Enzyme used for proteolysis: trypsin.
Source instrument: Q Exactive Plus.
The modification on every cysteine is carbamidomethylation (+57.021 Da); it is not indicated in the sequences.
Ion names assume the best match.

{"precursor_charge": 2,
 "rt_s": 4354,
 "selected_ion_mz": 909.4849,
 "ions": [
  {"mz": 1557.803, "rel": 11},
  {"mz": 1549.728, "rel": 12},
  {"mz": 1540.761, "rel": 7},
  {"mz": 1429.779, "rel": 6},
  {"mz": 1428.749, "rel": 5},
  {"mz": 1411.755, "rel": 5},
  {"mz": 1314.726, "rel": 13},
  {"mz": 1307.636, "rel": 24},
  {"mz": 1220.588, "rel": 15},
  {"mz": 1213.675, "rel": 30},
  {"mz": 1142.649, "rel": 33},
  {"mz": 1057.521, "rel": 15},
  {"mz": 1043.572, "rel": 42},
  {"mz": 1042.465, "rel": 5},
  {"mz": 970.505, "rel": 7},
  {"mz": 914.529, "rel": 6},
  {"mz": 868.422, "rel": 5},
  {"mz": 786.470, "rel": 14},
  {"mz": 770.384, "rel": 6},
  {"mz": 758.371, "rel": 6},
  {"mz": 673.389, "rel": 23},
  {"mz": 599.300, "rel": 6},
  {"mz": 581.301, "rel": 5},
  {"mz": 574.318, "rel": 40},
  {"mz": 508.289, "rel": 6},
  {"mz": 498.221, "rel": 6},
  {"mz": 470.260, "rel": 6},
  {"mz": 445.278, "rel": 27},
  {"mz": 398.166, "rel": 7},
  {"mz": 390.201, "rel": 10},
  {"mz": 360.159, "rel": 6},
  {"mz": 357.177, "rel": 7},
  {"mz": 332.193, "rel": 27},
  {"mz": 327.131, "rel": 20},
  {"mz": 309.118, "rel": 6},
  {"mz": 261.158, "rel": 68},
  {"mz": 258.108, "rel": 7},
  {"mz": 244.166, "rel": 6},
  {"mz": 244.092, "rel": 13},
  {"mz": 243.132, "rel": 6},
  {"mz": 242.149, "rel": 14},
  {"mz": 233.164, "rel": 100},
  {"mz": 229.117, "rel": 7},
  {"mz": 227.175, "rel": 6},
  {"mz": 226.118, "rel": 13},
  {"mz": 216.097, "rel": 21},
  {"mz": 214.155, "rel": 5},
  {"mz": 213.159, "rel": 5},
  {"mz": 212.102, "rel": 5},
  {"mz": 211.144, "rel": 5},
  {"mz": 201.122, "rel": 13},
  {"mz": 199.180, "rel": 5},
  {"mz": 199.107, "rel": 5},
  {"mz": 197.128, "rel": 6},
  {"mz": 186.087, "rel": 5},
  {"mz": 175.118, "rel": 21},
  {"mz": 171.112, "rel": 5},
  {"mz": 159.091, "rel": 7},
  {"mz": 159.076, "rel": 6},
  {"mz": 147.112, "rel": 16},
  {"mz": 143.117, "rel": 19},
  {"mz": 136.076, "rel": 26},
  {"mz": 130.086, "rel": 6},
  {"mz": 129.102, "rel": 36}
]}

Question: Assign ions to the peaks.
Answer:
147.112 → y1+
332.193 → y3+
445.278 → y4+
574.318 → y5+
673.389 → y6+
786.470 → y7+
914.529 → y8+
1043.572 → y9+
1142.649 → y10+
1213.675 → y11+
1314.726 → y12+
261.158 → b2+
390.201 → b3+
1557.803 → b14+
129.102 → y1-H2O+
130.086 → y1-NH3+
1411.755 → y13-NH3+
758.371 → b7-NH3+
233.164 → a2+
143.117 → internal AV-CO
171.112 → internal AV
186.087 → internal AN
201.122 → internal VE-CO
213.159 → internal LV
214.155 → internal QL-CO
216.097 → internal NT
229.117 → internal VE
242.149 → internal QL
243.132 → internal IE
244.092 → internal EN
258.108 → internal EQ
357.177 → internal IEN
470.260 → internal VEQL

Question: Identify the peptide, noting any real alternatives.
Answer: FIENTAVEQLVELANK
Match confidence: very strong

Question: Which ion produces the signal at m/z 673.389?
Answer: For m/z 673.389, the assignment is y6+: the last 6 residues (VELANK), charge 1+.

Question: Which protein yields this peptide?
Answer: Peptidase M20 dimerisation domain-containing protein (PHATRDRAFT_15083, B7G6X1), residues 154 to 169.

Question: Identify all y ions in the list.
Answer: y1, y3, y4, y5, y6, y7, y8, y9, y10, y11 and y12.

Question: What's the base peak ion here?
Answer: At m/z 233.164: a2+, corresponding to the first 2 residues (FI), charge 1+, minus CO.